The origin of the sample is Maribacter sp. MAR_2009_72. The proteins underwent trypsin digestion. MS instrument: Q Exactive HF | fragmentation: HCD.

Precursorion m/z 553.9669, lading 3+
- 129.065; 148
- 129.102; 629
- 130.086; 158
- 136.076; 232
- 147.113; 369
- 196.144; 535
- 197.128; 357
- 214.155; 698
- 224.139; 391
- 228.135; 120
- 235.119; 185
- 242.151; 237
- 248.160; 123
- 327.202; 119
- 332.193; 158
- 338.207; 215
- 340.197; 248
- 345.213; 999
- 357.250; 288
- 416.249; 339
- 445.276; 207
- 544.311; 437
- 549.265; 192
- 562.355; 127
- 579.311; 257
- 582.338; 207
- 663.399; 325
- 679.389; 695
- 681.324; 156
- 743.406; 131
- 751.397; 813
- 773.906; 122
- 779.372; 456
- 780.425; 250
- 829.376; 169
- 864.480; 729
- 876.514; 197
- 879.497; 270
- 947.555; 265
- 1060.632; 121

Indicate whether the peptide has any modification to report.
The answer is no.

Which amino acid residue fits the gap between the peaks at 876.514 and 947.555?
That is a gap of 71.041, so it matches alanine (A) (residue mass 71.037).

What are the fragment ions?
129.102 -> y1-H2O, 130.086 -> y1-NH3, 147.113 -> y1, 228.135 -> b2, 345.213 -> y3-NH3, 562.355 -> y5, 663.399 -> y6, 773.906 -> y14^2+, 876.514 -> y8, 947.555 -> y9, 1060.632 -> y10

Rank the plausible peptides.
INDEQLANVTTVSKK (confidence 0.99)
Probable second peptide in the scan: QIIATYAPTK (2+, m/z 553.32): 242.151 -> b2, 248.160 -> y2, 416.249 -> y4, 579.311 -> y5, 751.397 -> y7, 864.480 -> y8